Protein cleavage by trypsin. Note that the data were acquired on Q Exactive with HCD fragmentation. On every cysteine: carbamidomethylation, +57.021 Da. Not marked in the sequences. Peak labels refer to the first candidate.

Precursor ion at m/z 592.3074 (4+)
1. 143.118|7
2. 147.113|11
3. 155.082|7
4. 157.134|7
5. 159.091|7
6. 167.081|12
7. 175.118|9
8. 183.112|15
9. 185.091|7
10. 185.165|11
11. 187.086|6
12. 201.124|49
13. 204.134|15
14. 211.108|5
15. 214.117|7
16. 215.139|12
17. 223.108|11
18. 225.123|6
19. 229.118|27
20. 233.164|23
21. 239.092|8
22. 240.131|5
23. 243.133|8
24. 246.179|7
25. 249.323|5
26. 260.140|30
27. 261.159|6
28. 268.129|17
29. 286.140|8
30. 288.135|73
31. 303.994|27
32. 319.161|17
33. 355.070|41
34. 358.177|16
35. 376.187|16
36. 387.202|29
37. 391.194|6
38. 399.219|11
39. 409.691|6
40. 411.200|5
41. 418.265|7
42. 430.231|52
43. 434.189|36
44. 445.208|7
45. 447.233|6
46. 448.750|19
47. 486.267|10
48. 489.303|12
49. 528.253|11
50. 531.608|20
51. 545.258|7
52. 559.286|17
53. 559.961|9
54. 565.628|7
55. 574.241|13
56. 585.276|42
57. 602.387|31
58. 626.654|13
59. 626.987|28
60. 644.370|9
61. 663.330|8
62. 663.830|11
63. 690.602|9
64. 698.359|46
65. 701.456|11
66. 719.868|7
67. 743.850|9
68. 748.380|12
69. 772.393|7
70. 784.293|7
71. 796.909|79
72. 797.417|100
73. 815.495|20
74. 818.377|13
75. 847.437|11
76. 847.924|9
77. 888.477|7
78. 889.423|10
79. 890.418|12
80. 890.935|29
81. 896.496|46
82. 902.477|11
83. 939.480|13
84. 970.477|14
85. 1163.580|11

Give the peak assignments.
147.113: y1, 204.134: y2, 430.231: y4, 545.258: y5, 225.123: y6^3, 663.330: y12^2, 719.868: y13^2, 748.380: y14^2, 796.909: y15^2, 531.608: y15^3, 939.480: y18^2, 626.654: y18^3, 229.118: b2, 376.187: b3, 847.437: b16^2, 211.108: b2-18, 358.177: b3-18, 902.477: b17-18^2, 201.124: a2, 268.129: PST-18 internal, 286.140: PST internal, 626.987: y18^3 iso1, 663.830: y12^2 iso1, 797.417: y15^2 iso1

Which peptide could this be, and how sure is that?
#1 EVFLPSTPGLGMHVEVKDPEGK 99%